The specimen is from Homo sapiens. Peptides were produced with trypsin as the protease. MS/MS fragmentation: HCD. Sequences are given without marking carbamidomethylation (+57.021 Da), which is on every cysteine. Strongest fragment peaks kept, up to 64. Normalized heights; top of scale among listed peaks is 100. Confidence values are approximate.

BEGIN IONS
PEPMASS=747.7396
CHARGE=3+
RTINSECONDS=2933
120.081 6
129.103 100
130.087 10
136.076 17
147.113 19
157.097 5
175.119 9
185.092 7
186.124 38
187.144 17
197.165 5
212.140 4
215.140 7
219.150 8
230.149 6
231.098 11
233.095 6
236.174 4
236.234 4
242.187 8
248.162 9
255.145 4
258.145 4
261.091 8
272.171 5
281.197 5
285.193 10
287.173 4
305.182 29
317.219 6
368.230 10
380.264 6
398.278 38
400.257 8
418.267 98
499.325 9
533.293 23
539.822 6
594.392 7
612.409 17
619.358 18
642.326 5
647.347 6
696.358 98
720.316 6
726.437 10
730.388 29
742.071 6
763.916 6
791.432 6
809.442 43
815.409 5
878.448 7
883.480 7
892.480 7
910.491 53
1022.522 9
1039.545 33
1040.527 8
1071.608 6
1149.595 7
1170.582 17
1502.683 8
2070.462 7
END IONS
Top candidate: VGKLTLKTTEMETIYDLGTK 99%
Modifications: none; Formula: C99H169N23O33S; Precursor error: -0.2 ppm; Bonds covered: 14 of 19; Precursor neutral mass: 2240.197 Da
Peak annotations:
147.113	y1 +K
248.162	y2 +T
305.182	y3 +G
418.267	y4 +L
533.293	y5 +D
696.358	y6 +Y
809.442	y7 +I
910.491	y8 +T
1170.582	y10 +ME
815.409	y14^2
157.097	b2 +VG
285.193	b3 +K
398.278	b4 +L
499.325	b5 +T
612.409	b6 +L
130.087	y1-NH3
230.149	y2-H2O
287.173	y3-H2O
400.257	y4-H2O
258.145	y5-H2O^2
791.432	y7-H2O
892.480	y8-H2O
380.264	b4-H2O
129.103	a2
742.071	parent-NH3^3
186.124	int(GK)
187.144	int(LT-CO)
215.140	int(LT)
231.098	int(TE)
233.095	int(EM-CO)
242.187	int(KL)
261.091	int(EM)
136.076	imm. Y